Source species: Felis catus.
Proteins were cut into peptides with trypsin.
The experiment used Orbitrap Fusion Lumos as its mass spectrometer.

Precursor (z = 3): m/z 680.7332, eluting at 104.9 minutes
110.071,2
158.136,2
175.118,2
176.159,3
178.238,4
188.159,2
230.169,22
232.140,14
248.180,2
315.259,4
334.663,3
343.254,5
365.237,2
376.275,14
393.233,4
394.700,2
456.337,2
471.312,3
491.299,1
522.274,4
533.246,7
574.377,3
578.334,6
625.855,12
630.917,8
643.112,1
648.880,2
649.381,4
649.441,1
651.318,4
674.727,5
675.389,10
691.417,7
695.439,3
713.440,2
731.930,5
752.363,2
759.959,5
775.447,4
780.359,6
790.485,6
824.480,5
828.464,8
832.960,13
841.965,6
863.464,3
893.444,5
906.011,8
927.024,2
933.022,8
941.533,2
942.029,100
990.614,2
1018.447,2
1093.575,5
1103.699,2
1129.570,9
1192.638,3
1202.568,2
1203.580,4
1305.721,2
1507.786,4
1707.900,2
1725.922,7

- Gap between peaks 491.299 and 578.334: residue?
  It works out to 87.035, which fits serine (S) (residue mass 87.032).

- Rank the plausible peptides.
  (+229.16)-YEEEIK(+229.16)VLSDK(+229.16) - 99%

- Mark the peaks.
  230.169 = cleaved tag; 365.237 = a1; 376.275 = y1; 393.233 = b1; 491.299 = y2; 522.274 = b2; 574.377 = y6 2+; 578.334 = y3; 625.855 = b6 2+; 630.917 = y7 2+; 651.318 = b3; 674.727 = precursor-H2O 3+; 675.389 = b7 2+; 691.417 = y4; 695.439 = y8 2+; 731.930 = b8 2+; 752.363 = a4; 759.959 = y9 2+; 775.447 = b9 2+; 780.359 = b4; 790.485 = y5; 824.480 = y10 2+; 832.960 = b10 2+; 893.444 = b5